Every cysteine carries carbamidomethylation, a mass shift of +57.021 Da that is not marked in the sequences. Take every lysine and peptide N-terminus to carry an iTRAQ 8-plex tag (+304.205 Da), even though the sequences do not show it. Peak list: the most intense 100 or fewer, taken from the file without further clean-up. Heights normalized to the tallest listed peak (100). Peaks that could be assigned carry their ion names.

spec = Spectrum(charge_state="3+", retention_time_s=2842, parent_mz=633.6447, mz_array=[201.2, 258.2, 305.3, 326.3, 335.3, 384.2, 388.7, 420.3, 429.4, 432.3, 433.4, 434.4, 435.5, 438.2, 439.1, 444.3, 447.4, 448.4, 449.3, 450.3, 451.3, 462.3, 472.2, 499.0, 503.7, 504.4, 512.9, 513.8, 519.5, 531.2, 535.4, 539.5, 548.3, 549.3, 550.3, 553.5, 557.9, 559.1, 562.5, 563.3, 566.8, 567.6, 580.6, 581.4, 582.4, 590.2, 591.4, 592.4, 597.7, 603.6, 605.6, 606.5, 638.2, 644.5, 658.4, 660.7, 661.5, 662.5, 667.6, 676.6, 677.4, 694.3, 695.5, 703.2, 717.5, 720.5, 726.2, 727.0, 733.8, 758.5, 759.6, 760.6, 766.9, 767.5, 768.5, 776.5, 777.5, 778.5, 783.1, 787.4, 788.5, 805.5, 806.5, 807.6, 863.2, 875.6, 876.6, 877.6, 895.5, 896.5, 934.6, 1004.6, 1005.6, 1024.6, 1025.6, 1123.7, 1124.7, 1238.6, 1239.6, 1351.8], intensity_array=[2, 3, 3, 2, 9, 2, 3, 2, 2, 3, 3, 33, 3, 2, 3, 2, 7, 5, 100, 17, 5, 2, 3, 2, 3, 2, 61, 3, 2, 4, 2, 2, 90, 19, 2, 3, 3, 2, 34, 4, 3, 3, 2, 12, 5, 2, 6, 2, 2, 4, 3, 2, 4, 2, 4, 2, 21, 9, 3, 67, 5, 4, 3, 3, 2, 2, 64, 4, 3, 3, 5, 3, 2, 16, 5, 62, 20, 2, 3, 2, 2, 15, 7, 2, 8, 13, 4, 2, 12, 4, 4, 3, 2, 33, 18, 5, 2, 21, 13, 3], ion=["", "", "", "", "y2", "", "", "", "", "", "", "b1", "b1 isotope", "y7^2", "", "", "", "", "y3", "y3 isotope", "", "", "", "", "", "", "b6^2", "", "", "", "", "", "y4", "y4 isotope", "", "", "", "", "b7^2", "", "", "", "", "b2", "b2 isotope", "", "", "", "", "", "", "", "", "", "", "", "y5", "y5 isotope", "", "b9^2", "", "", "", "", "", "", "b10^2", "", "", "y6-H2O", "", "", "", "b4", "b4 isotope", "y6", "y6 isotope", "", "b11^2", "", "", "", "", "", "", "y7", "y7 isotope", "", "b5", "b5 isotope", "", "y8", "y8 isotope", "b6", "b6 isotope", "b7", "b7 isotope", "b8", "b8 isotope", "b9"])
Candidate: EFGEQEVDLVNCR - 99%
Modifications: only the fixed ones; Formula: C73[13C]7H127N22[15N]O28S; Calculated monoisotopic mass: 1897.9147 Da; Mass error: -1.3 ppm; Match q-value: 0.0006; Measured neutral mass: 1897.912 Da

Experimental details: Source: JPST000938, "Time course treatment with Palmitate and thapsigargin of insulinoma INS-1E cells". Organism: Rattus rattus. Sample details: material: INS-1E insulinoma cells; strain: INS-1E. The proteins were cleaved with trypsin. Spectra were acquired by CID fragmentation; the instrument was LTQ Orbitrap Velos. Expect fragment mass errors of up to 0.5 m/z.